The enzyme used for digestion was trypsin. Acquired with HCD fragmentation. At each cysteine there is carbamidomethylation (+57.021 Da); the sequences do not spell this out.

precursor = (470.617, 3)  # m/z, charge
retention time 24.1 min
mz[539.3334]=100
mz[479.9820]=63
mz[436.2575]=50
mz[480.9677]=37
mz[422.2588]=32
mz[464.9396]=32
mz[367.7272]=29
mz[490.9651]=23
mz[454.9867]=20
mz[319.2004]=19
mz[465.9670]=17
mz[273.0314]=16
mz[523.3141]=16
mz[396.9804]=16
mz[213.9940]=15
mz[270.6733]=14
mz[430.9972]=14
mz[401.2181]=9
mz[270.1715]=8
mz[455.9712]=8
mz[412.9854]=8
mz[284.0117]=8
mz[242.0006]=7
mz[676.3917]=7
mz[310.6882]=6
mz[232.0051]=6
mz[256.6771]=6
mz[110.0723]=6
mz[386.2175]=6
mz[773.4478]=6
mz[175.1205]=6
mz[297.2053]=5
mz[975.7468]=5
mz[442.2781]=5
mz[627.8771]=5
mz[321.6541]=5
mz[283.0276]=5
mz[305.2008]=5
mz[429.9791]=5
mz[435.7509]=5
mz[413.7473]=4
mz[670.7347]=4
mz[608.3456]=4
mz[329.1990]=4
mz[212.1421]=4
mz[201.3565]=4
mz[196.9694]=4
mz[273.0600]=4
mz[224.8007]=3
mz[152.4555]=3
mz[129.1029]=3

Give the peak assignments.
175.12 y1 +R, 329.20 y3 +GP, 442.28 y4 +L, 539.33 y5 +P, 270.17 y5^2+, 676.39 y6 +H, 773.45 y7 +P, 435.75 y8^2+ +P, 270.67 b5^2+, 319.20 b6^2+ +P, 367.73 b7^2+ +P, 436.26 b8^2+ +H, 523.31 b5-NH3, 310.69 b6-NH3^2+, 464.94 p-NH3^3+, 110.07 Imm-H

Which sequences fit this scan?
RRGGLPPHPLGPR
Match probability: 99%

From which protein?
SH3 domain-binding protein 5-like (SH3BP5L, Q7L8J4), residues 275 to 287.

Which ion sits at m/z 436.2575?
m/z 436.2575 represents b8^2+, namely the first 8 residues (RRGGLPPH), charge 2+.

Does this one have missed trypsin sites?
The count is 2, after R1 and R2.